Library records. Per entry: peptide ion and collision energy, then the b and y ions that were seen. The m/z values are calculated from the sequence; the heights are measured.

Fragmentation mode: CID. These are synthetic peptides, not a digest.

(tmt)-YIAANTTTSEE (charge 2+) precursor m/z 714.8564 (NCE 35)
964.5301(1000) "b7"
1065.5778(968) "b8"
577.3547(531) "b3"
863.4824(500) "b6"
1152.6099(500) "b9"
506.3176(468) "b2"
648.3918(406) "b4"
762.4348(406) "b5"
852.3582(406) "y8"
465.1827(375) "y4"
364.1351(344) "y3"
566.2304(344) "y5"
667.2781(281) "y6"
781.3210(281) "y7"
923.3953(281) "y9"
277.1030(125) "y2"
393.2336(94) "b1"
1036.4794(94) "y10"
1281.6525(62) "b10"

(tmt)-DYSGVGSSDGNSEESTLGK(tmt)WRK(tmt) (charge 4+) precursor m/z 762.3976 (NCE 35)
650.6985(1000) "y13+++"
890.0119(518) "y11++"
718.4562(446) "y3"
975.5441(446) "y13++"
846.4958(410) "y10++"
652.3140(385) "b4"
751.3824(374) "b5"
781.9746(361) "y9++"
747.0621(313) "y16+++"
1097.4949(313) "b9"
717.4533(265) "y8++"
1033.0576(253) "y14++"
593.6770(241) "y11+++"
808.4039(241) "b6"
891.1049(217) "b21+++"
895.4359(205) "b7"
689.0408(169) "y14+++"
947.0333(169) "y12++"
478.6379(157) "y8+++"
631.6913(145) "y12+++"
521.6522(133) "y9+++"
566.8714(133) "y5++"
673.9373(133) "y7++"
376.2757(120) "y1"
595.2925(120) "b3"
1076.5736(108) "y15++"
1148.6003(84) "y17++"
345.1971(72) "b1"
623.4135(72) "y6++"
508.2605(60) "b2"
982.4679(60) "b8"
564.6663(48) "y10+++"
818.0992(48) "y19+++"
1154.5164(48) "b10"
799.0921(36) "y18+++"
1120.0896(36) "y16++"
1268.5592(36) "b11"
538.3607(24) "y4++"
1165.0635(24) "b19++"
378.2500(12) "y5+++"
415.9447(12) "y6+++"
1075.7141(12) "y4"
1132.7355(12) "y5"
1226.6453(12) "y19++"
1258.1030(12) "b20++"
1355.5913(12) "b12"
1613.6765(12) "b14"

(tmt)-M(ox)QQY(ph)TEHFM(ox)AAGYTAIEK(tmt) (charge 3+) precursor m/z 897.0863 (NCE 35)
876.3524(1000) "b4"
856.9294(200) "y13++"
376.2757(160) "y1"
790.4872(160) "y5"
840.3434(150) "b11++"
868.8542(120) "b12++"
804.8249(100) "b10++"
1010.5720(100) "y7"
689.4395(70) "y4"
950.3859(70) "b13++"
1081.6091(70) "y8"
505.3183(60) "y2"
618.4024(60) "y3"
695.7886(60) "b8++"
769.3063(60) "b9++"
1092.9973(50) "y16++"
622.2545(40) "b7++"
792.4081(40) "y12++"
953.5505(40) "y6"
1028.9680(40) "y15++"
1036.4282(40) "b15++"
1157.4916(40) "b17++"
377.2056(30) "b1"
723.8787(30) "y11++"
977.4001(30) "b5"
1106.4427(30) "b6"
1152.6462(30) "y9"
345.2234(20) "y4++"
633.3228(20) "b3"
1299.6816(20) "y10"
576.8267(10) "y9++"
650.3444(10) "y10++"

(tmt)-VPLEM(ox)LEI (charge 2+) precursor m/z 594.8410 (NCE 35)
329.2386(1000) "b1"
815.4534(889) "b5"
860.4434(778) "y7"
928.5375(778) "b6"
539.3754(444) "b3"
668.4180(333) "b4"
261.1445(222) "y2"
1057.5801(222) "b7"
374.2286(111) "y3"
521.2640(111) "y4"

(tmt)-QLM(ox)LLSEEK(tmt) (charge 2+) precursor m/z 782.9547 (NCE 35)
721.3929(1000) "y4"
834.4770(610) "y5"
505.3183(600) "y2"
376.2757(590) "y1"
358.2288(580) "b1"
844.5164(520) "b5"
947.5611(510) "y6"
471.3128(460) "b2"
1207.6805(450) "y8"
1189.6335(430) "b8"
1060.5909(360) "b7"
731.4323(320) "b4"
618.3483(290) "b3"
1094.5964(270) "y7"
634.3609(250) "y3"
931.5484(150) "b6"

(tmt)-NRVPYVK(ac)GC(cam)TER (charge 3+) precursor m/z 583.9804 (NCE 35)
788.4112(1000) "b11++"
622.2614(290) "y5"
565.2399(280) "y4"
723.8899(260) "b10++"
792.3669(210) "y6"
673.3660(190) "b9++"
593.3507(180) "b8++"
703.8641(160) "y11++"
175.1190(120) "y1"
250.6608(120) "b2++"
891.4353(110) "y7"
430.2530(100) "b5++"
396.6871(90) "y6++"
576.2793(80) "y9++"
696.4354(80) "b4"
958.5671(80) "b6"
527.7529(70) "y8++"
446.2213(60) "y7++"
1151.5514(60) "y9"
300.1950(50) "b3++"
479.7872(50) "b6++"
500.3142(50) "b2"
344.2131(40) "b1"
405.2092(40) "y3"
599.3827(40) "b3"
625.8135(30) "y10++"
304.1616(20) "y2"
311.6343(20) "y5++"
348.7213(20) "b4++"
859.4988(20) "b5"
1054.4987(20) "y8"
1128.6727(10) "b7"
1185.6942(10) "b8"
1250.6198(10) "y10"

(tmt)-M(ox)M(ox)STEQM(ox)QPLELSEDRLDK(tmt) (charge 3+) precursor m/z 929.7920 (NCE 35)
380.7476(1000) "y4++"
1206.5502(1000) "b18++"
376.2757(667) "y1"
602.8404(333) "y8++"

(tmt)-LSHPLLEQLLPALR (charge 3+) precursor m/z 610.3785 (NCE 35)
630.8793(1000) "b9++"
456.2929(770) "y4"
574.3373(760) "b8++"
567.3452(700) "b3"
569.3770(570) "y5"
510.3080(560) "b7++"
687.4213(520) "b10++"
631.8952(490) "y11++"
445.7867(460) "b6++"
389.2447(420) "b5++"
682.4610(330) "y6"
939.5622(310) "y8"
810.5196(280) "y7"
1052.6462(260) "y9"
777.4821(80) "b5"
332.7026(70) "b4++"
284.1762(40) "b3++"
430.2863(40) "b2"
890.5661(40) "b6"
1019.6087(40) "b7"
771.4663(30) "b12++"
828.0083(30) "b13++"
359.2401(20) "y3"
526.8268(20) "y9++"
343.2543(10) "b1"
1165.7303(10) "y10"

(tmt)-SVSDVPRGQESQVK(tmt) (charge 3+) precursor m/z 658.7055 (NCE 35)
678.8935(1000) "y10++"
618.3297(760) "b4"
642.8409(120) "b10++"
690.4348(110) "y4"
717.3980(110) "b5"
629.3593(90) "y9++"
376.2757(80) "y1"
829.4572(70) "y13++"
475.3441(50) "y2"
779.9230(40) "y12++"
799.9204(40) "b13++"
1004.5574(40) "y7"
317.2022(30) "b1"
416.2707(30) "b2"
485.7796(30) "b7++"
580.8329(30) "y8++"
603.4027(30) "y3"
750.3862(30) "b12++"
819.4774(30) "y5"
503.3027(20) "b3"
578.3196(20) "b9++"
736.4069(20) "y11++"
686.3569(10) "b11++"

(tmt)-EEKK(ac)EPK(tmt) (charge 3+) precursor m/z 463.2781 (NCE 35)
473.3285(1000) "y2"
237.1679(170) "y2++"
616.3503(160) "b3"
376.2757(100) "y1"
393.7316(100) "b4++"
602.3711(100) "y3"
386.7419(30) "y4++"
301.6892(20) "y3++"
786.4559(20) "b4"
915.4985(20) "b5"
308.6788(10) "b3++"
458.2529(10) "b5++"

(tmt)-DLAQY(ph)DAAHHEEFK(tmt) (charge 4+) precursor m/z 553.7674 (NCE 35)
529.3184(1000) "b3"
778.3427(880) "y10++"
657.3769(760) "b4"
376.2757(540) "y1"
528.2772(430) "y6++"
523.3442(420) "y2"
656.8278(360) "y9++"
458.2812(340) "b2"
519.2308(310) "y10+++"
716.3164(290) "b10++"
520.8942(250) "b11+++"
459.7478(240) "y5++"
563.7958(220) "y7++"
652.3867(220) "y3"
599.3143(190) "y8++"
781.4293(170) "y4"
612.9312(150) "b13+++"
399.8786(120) "y8+++"
438.2209(110) "y9+++"
262.1757(90) "y2++"
585.5961(80) "y12+++"
345.1971(70) "b1"
845.3590(70) "b12++"
780.8377(60) "b11++"
1015.4335(60) "b6"
477.8800(50) "b10+++"
623.2908(50) "y13+++"
647.7870(50) "b9++"
842.3719(50) "y11++"
918.4882(50) "y5"
391.2183(30) "y4++"
561.9171(30) "y11+++"
900.4066(30) "b5"
326.6970(20) "y3++"
1086.4706(10) "b7"
1157.5077(10) "b8"

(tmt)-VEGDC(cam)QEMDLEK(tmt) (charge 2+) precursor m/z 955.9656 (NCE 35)
618.4024(1000) "y3"
630.3297(980) "b4"
1293.5288(930) "b9"
1281.6017(650) "y8"
376.2757(460) "y1"
1047.4614(320) "b7"
864.4698(310) "y5"
1535.6555(270) "b11"
458.2812(260) "b2"
1453.6500(260) "y10"
1582.6926(220) "y11"
733.4293(190) "y4"
918.4188(150) "b6"
993.5124(140) "y6"
329.2386(130) "b1"
505.3183(130) "y2"
1406.6129(130) "b10"
1178.5020(110) "b8"
790.3603(70) "b5"
1396.6285(60) "y9"
515.3027(50) "b3"
1121.5710(40) "y7"
791.8500(30) "y11++"
727.3287(10) "y10++"

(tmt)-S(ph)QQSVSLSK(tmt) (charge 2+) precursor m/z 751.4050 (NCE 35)
663.4238(1000) "y4"
849.5243(460) "y6"
1105.6415(450) "y8"
463.3078(440) "y2"
653.2857(320) "b3"
977.5829(310) "y7"
762.4922(300) "y5"
376.2757(290) "y1"
576.3918(280) "y3"
397.1686(260) "b1"
839.3862(90) "b5"
1039.5022(50) "b7"
525.2272(40) "b2"
1126.5343(40) "b8"
926.4182(30) "b6"
740.3177(20) "b4"